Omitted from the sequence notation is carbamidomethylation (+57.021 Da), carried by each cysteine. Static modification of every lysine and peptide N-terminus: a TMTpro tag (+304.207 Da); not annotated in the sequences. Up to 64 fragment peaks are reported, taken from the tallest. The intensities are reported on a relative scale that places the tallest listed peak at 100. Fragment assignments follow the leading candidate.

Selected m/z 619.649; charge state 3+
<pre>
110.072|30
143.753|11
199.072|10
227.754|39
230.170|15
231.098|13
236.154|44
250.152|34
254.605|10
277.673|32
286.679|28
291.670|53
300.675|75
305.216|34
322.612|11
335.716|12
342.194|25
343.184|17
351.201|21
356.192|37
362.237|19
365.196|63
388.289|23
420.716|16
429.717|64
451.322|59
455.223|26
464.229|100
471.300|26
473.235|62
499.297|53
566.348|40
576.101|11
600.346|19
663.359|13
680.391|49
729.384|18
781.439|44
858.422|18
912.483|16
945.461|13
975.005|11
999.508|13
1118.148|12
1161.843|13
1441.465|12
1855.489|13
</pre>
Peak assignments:
imm(H)	110.072
internal-TE	231.098
b2++	250.152
b3-H2O++	291.670
b3++	300.675
whole tag	305.216
b4-H2O++	356.192
b1	362.237
b4++	365.196
b5-H2O++	420.716
b5++	429.717
y1	451.322
b6-H2O++	464.229
a2	471.300
b6++	473.235
b2	499.297
y2	566.348
b3	600.346
y3-NH3	663.359
y3	680.391
b4	729.384
y4	781.439
b5	858.422
y5	912.483
b6	945.461
y6	999.508
Plausible peptides:
  GHTEESMTNDK (99%)
Mods: only the fixed ones; Cleavages seen: 10 of 10; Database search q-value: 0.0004; From protein: Proliferation marker protein Ki-67 (MKI67, P46013); Neutral mass: 1855.925 Da; Order not shown by the fragments: none

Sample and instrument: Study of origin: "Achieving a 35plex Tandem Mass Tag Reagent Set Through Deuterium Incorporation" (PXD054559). Sample species: Homo sapiens. Sample conditions: material: cells. Enzymatic digestion was performed using trypsin. Fragmented using HCD.